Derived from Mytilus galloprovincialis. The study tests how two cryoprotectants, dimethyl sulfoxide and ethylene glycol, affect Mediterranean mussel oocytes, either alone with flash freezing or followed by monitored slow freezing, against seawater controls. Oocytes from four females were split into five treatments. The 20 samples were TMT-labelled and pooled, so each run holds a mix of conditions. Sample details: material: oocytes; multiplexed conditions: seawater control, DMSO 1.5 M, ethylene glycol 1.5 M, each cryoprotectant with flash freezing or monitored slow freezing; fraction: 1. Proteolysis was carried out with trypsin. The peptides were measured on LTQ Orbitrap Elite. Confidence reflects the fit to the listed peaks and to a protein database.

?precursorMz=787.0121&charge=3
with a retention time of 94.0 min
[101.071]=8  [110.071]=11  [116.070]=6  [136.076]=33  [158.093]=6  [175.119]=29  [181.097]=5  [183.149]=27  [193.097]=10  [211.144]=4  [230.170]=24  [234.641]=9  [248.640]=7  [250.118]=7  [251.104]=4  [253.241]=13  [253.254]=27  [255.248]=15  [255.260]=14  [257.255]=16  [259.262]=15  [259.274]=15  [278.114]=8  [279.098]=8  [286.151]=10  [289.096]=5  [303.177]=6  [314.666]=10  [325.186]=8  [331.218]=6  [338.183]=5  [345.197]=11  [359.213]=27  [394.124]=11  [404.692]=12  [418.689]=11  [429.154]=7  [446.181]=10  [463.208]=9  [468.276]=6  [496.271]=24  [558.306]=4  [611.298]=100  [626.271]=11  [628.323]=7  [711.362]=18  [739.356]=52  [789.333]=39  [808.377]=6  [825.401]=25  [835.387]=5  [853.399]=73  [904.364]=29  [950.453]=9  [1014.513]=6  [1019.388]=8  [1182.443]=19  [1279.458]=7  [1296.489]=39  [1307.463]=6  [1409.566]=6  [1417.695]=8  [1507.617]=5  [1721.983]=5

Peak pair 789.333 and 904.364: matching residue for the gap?
The distance between the peaks is 115.031, which fits the residue mass of aspartate (D), 115.027.

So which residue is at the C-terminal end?
That is arginine (R).

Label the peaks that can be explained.
- y1+, 175.119
- y2+, 303.177
- y3+, 463.208
- y4+, 626.271
- y5+, 789.333
- y6+, 904.364
- y7+, 1019.388
- y8+, 1182.443
- y9+, 1296.489
- y10+, 1409.566
- b1+, 359.213
- b2+, 496.271
- b2++, 248.640
- b3+, 611.298
- b4+, 739.356
- b5+, 853.399
- b6+, 950.453
- y1-NH3+, 158.093
- y2-NH3+, 286.151
- y3-NH3+, 446.181
- y9-NH3+, 1279.458
- b5-H2O+, 835.387
- b5-NH3++, 418.689
- a1+, 331.218
- a2+, 468.276
- a4+, 711.362
- a5+, 825.401
- internal-PI-CO, 183.149
- internal-PI, 211.144
- internal-NY-CO, 250.118
- internal-YD-CO, 251.104
- internal-NY, 278.114
- internal-YD, 279.098
- internal-C[+57.0215]Q, 289.096
- internal-NPI, 325.186
- internal-YDD, 394.124
- imm(Q), 101.071
- imm(H), 110.071
- imm(Y), 136.076
- tag ion, 230.170

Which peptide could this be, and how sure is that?
[+229.1629]-EHDQNPINYDDYYC[+57.0215]QR
Reliability: confident, 99%